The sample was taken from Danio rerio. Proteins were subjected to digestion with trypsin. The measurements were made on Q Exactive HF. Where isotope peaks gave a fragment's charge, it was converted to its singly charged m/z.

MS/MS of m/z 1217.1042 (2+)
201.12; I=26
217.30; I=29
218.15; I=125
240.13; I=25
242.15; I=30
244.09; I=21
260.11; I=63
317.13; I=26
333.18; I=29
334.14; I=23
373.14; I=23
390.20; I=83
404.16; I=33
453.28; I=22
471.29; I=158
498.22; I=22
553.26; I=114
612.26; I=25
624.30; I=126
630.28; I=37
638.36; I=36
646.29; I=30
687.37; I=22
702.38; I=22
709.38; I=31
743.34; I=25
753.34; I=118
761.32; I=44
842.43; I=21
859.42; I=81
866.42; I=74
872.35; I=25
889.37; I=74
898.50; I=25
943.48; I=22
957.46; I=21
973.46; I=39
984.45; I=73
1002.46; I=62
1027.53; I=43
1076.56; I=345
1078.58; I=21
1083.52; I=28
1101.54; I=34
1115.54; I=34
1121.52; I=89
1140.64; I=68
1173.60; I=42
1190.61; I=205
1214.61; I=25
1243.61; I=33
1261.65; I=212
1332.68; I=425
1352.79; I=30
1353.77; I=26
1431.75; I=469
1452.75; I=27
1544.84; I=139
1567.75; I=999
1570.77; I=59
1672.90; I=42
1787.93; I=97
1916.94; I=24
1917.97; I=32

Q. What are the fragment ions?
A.
y14	1431.75
y13	1332.68
y10	1076.56
y12	1261.65
y11	1190.61
y15	1544.84
y6	624.30
y2	218.15
y7	753.34
y5	553.26
y17	1787.93
y4	390.20
y8	866.42
b8	889.37
b9-H2O	984.45
b2	260.11
b9	1002.46
b7	761.32
y16	1672.90
b10	1101.54
b12	1243.61
b4	404.16
internal QI	242.15
b6	646.29
y3	333.18
b10-H2O	1083.52
b3	317.13
y2-NH3	201.12
b8-NH3	872.35
internal EDQ	373.14
internal PLLE	453.28
internal PLLEAY	687.37
internal DQ	244.09

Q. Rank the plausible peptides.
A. MQGSLEDQIVAANPLLEAYGN(+0.98)AK (very high)

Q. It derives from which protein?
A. Myosin heavy chain, fast skeletal muscle (myhz1.1l, A0A8M9PJW6), residues 214 to 236.

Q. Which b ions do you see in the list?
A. b2, b3, b4, b6, b7, b8, b9, b10 and b12.

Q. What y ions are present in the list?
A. y2, y3, y4, y5, y6, y7, y8, y10, y11, y12, y13, y14, y15, y16 and y17.